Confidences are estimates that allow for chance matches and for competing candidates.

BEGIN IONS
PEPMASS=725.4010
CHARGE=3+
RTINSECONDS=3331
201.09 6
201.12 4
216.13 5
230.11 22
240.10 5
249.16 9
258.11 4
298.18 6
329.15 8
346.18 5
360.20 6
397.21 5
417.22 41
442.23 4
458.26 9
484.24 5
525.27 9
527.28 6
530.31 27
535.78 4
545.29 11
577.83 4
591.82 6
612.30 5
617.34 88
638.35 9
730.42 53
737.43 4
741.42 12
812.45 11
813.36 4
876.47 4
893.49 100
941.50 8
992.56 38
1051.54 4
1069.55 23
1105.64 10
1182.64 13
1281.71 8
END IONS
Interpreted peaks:
y3 +NAR 360.20
y4 +G 417.22
y5 +L 530.31
y6 +S 617.34
y7 +L 730.42
y8 +Y 893.49
y9 +V 992.56
y10 +L 1105.64
b2 +SK 216.13
b4 +EL 458.26
b5 +S 545.29
b7 +PV 741.42
b8 +A 812.45
b9 +E 941.50
b10 +Q 1069.55
b11 +L 1182.64
b11²⁺ 591.82
b12 +V 1281.71
b5-H2O 527.28
b10-H2O 1051.54
int(AE) 201.09
int(LS) 201.12
int(EQ-CO) 230.11
int(EQ-H2O) 240.10
int(EQ) 258.11
int(LSP) 298.18
int(AEQ) 329.15
int(PVAE) 397.21
int(AEQL) 442.23
int(PVAEQ) 525.27
int(PVAEQL) 638.35
Peptide matches:
1. SKELSPVAEQLVYLSLGNAR | 99%
Modified residues: none
Chemical formula: C96H160N26O31
Precursor mass error: +3.2 ppm
Explained intensity: 93%
Protein match: Apolipophorin isoform X1 (LOC113521068, A0A6J1X726)
Protein positions: 373-392
Neutral mass: 2173.181 Da
Residues whose order the peaks leave open: S1-K2, E3-L4, P6-V7, N18-R20

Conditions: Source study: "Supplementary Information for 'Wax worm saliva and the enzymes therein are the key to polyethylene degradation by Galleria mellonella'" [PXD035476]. The sample was sourced from Galleria mellonella. Saliva diluted in Tris-Cl/NaCl/DTT/glycerol buffer; tryptic peptides separated on Easy-nLC 1000 with PepMap C18 (15 cm), 60 min gradient; Q Exactive HF, data-dependent top-15 HCD, positive mode; Sequest/Proteome Discoverer search. Recorded for this sample: material: saliva; time: larva; medium: beeswax. The digesting enzyme was trypsin. What were the spectra measured on? Q Exactive HF.